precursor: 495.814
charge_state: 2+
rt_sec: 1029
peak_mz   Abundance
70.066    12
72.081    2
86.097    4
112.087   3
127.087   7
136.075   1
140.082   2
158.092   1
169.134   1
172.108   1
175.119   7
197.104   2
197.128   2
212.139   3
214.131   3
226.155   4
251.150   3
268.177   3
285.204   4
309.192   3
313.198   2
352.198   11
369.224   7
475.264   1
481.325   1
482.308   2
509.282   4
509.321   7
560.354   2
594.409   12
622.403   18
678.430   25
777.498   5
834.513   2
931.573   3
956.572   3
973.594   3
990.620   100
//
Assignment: [Carbamidomethyl]-RVPVIPPR, fairly confident
Measured neutral mass: 989.613 Da
Order not shown by the fragments: P3-V4
What each peak is: {"70.066": "imm. P", "72.081": "imm. V", "86.097": "imm. L/I", "112.087": "imm. R-NH3", "158.092": "y1-NH3+", "169.134": "int. VP-CO", "175.119": "y1+", "197.128": "int. VP", "214.131": "b1+", "285.204": "a2+", "313.198": "b2+", "352.198": "y3-NH3+", "369.224": "y3+", "481.325": "a4+", "482.308": "y4+", "509.321": "b4+", "594.409": "a5+", "622.403": "b5+", "678.430": "y6+", "777.498": "y7+", "990.620": "precursor+"}

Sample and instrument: This one is from Mus musculus. Sample details: strain: C57BL/6; material: knee joint cartilage; health: osteoarthritis (anterior cruciate ligament transection). Enzymatic digestion was performed using trypsin. Spectra were acquired on Q Exactive HF.